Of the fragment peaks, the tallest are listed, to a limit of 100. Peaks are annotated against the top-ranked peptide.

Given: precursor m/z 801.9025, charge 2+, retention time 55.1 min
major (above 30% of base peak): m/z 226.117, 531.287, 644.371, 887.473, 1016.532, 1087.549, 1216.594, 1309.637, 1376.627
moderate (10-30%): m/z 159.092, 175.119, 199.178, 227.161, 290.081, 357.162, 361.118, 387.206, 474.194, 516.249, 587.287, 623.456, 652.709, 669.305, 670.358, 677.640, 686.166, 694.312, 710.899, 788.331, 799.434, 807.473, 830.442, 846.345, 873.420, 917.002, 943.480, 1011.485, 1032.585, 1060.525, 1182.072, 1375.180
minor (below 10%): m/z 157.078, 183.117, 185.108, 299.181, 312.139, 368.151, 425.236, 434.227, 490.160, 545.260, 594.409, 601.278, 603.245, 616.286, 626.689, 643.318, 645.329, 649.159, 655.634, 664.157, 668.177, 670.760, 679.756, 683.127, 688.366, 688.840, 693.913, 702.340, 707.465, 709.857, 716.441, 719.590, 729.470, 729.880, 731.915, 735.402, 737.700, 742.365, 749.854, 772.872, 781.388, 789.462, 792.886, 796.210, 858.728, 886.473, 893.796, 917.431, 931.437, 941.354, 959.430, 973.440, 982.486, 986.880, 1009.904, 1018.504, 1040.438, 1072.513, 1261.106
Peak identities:
* 175.119 = y1
* 531.287 = y5
* 644.371 = y6
* 887.473 = y8
* 1087.549 = y10
* 1216.594 = y11
* 1376.627 = y12
* 387.206 = b3
* 516.249 = b4
* 587.287 = b5
* 959.430 = b8
* 1072.513 = b9
* 199.178 = a2
* 931.437 = a8
* 290.081 = internal C(+57.02)E
* 361.118 = internal C(+57.02)EA
* 490.160 = internal C(+57.02)EAE
* 159.092 = immonium W
Assignment: IIC(+57.02)EAEGWLPGTTR
Confidence: 0.99
Modifications: carbamidomethylation on C3
Chemical formula: C70H111N19O22S
Monoisotopic mass: 1601.7872 Da
Precursor mass error: +2.0 ppm
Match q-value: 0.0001
Protein match: Uncharacterized protein (TGME49_264890, S8EZD2)
Protein positions: 623-636
Organism: Toxoplasma gondii
Observed mass: 1601.790 Da

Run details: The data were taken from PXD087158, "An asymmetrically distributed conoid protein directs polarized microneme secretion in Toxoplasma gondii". In terms of species, the sample is from Toxoplasma gondii ME49. Experimental condition: extract: streptavidin enrichment of biotinylated proteins, in-gel tryptic digest. Proteolysis was carried out with trypsin.